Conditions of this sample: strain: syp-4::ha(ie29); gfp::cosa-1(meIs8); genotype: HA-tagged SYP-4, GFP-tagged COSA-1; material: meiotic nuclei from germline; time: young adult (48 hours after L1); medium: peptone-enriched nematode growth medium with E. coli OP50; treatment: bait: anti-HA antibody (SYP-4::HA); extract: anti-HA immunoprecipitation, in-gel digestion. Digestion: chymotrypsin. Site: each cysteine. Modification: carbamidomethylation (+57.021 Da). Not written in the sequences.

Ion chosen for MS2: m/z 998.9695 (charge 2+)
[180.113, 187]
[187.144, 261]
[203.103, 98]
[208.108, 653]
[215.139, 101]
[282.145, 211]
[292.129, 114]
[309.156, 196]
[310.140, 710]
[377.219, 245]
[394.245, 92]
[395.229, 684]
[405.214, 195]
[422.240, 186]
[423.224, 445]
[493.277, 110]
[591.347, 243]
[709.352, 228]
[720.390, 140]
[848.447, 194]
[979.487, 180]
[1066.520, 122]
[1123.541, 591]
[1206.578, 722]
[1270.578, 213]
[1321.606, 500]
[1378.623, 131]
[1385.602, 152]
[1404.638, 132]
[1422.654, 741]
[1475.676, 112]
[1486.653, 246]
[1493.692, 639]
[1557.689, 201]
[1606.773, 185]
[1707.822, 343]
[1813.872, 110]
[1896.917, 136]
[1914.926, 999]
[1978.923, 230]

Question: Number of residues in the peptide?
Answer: Residues: 18.

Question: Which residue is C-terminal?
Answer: Threonine, i.e. T.

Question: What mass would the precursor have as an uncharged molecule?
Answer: First m/z − 1.00728, then × 2: 1995.924 Da.

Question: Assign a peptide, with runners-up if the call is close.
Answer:
1. QPTLATDM[Oxidation]GSMQERITTT, probability 99%

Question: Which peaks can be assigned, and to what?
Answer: 1422.654 is y13-CH4SO; 1206.578 is y11-CH4SO; 310.140 is b3-NH3; 208.108 is b2-H2O; 1493.692 is y14-CH4SO; 1123.541 is y10; 1321.606 is y12-CH4SO; 423.224 is b4-NH3; 1707.822 is y16-CH4SO; 187.144 is TL-CO internal; 1486.653 is y13; 591.347 is y5; 709.352 is b7-H2O; 1270.578 is y11; 1557.689 is y14; 309.156 is b3-H2O; 848.447 is y7; 422.240 is b4-H2O; 1606.773 is y15-CH4SO; 979.487 is y8; 1385.602 is y12; 720.390 is y6; 1066.520 is y9; 1813.872 is b17-CH4SO; 493.277 is b5-H2O; 215.139 is TL internal; 203.103 is y2-H2O

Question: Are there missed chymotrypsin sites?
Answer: The enzyme failed to cut after L4, giving a count of 1.

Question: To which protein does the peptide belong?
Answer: ATP synthase subunit beta, mitochondrial (atp-2, P46561), residues 341 to 358.

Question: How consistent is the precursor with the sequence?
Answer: By calculation the m/z is 998.9693, which means an error of +0.2 ppm.

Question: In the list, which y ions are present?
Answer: y5, y6, y7, y8, y9, y10, y11, y12, y13 and y14.